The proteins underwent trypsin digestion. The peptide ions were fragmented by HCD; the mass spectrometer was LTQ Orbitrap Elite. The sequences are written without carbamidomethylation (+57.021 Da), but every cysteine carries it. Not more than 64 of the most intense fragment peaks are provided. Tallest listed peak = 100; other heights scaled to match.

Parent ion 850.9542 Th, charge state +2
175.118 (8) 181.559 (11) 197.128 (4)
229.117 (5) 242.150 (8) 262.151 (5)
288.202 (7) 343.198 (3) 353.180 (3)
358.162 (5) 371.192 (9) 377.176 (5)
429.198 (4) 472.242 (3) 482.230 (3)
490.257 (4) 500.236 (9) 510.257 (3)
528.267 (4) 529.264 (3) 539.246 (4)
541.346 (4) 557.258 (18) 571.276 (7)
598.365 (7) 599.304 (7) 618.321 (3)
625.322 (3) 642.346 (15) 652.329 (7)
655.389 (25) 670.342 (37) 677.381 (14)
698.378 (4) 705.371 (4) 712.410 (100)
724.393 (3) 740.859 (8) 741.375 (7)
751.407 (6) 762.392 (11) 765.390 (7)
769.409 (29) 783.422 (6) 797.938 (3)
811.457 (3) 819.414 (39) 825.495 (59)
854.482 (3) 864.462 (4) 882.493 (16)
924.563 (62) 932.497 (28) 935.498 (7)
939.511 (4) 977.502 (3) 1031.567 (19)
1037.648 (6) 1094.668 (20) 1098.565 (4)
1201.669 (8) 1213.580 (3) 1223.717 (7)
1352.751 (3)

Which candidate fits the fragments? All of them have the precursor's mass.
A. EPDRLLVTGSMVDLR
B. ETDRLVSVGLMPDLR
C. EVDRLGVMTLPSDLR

EVDRLGVMTLPSDLR, listed as C.

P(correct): 0.98
Annotated peaks:
m/z 670.342: b6
m/z 769.409: b7
m/z 932.497: y8
m/z 1031.567: y9
m/z 175.118: y1
m/z 1201.669: y11
m/z 652.329: b6-H2O
m/z 288.202: y2
m/z 751.407: b7-H2O
m/z 783.422: y7-H2O
m/z 229.117: b2
m/z 490.257: y4
m/z 482.230: b4-H2O